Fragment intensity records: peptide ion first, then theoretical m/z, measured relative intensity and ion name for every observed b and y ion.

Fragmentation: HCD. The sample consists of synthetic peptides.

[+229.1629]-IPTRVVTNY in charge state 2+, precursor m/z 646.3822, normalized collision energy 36
(182.081;4) [y1+]
(296.124;5) [y2+]
(343.254;63) [b1+]
(349.232;14) [b4++]
(397.172;2) [y3+]
(398.766;3) [b5++]
(440.307;1) [b2+]
(448.300;4) [b6++]
(498.824;6) [b7++]
(541.355;5) [b3+]
(555.845;14) [b8++]
(697.456;2) [b4+]
(751.410;2) [y6+]
(796.524;1) [b5+]
(852.457;2) [y7+]
(895.593;1) [b6+]
(949.510;100) [y8+]
(996.640;1) [b7+]

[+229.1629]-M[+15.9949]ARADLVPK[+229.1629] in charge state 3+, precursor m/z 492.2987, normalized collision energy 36
(237.168;18) [y2++]
(302.676;2) [b3++]
(376.276;14) [y1+]
(395.708;27) [b5++]
(452.250;6) [b6++]
(473.328;100) [y2+]
(501.784;4) [b7++]
(514.327;2) [y7++]
(549.845;27) [y8++]
(572.397;8) [y3+]
(685.481;18) [y4+]
(1002.560;2) [b7+]

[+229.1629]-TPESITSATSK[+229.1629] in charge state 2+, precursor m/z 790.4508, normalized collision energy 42
(331.218;100) [b1+]
(376.276;43) [y1+]
(463.308;37) [y2+]
(557.313;27) [b3+]
(564.355;34) [y3+]
(635.393;24) [y4+]
(644.345;31) [b4+]
(722.425;26) [y5+]
(757.429;10) [b5+]
(823.472;36) [y6+]
(858.477;8) [b6+]
(936.556;7) [y7+]
(945.509;9) [b7+]
(1016.546;3) [b8+]
(1023.588;10) [y8+]
(1117.594;2) [b9+]
(1249.684;14) [y10+]

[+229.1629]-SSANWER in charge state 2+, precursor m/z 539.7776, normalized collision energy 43
(175.119;93) [y1+]
(304.162;6) [y2+]
(317.202;14) [b1+]
(404.234;22) [b2+]
(475.271;30) [b3+]
(490.241;6) [y3+]
(589.314;100) [b4+]
(604.284;5) [y4+]
(675.321;5) [y5+]
(762.353;10) [y6+]
(775.394;17) [b5+]

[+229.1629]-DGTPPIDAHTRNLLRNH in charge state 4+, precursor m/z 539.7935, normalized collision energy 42
(156.077;24) [y1+]
(270.120;4) [y2+]
(345.197;14) [b1+]
(402.219;30) [b2+]
(426.221;1) [y3+]
(487.267;2) [y12+++]
(502.262;2) [b12+++]
(503.266;100) [b3+]
(512.294;3) [y8++]
(539.305;9) [y4+]
(580.823;2) [y9++]
(616.342;11) [y10++]
(652.389;1) [y5+]
(673.855;6) [y11++]
(730.397;3) [y12++]
(766.432;2) [y6+]
(778.924;5) [y13++]

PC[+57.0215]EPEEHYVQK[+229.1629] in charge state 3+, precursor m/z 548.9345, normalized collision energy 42
(258.091;52) [b2+]
(376.276;81) [y1+]
(387.133;40) [b3+]
(440.169;18) [b7++]
(452.266;16) [y5++]
(484.186;3) [b4+]
(504.334;100) [y2+]
(516.787;3) [y6++]
(581.309;2) [y7++]
(603.403;95) [y3+]
(613.229;8) [b5+]
(629.835;16) [y8++]
(742.271;16) [b6+]
(766.466;55) [y4+]
(879.330;3) [b7+]
(903.525;9) [y5+]
(1032.568;3) [y6+]
(1161.610;1) [y7+]
(1258.663;2) [y8+]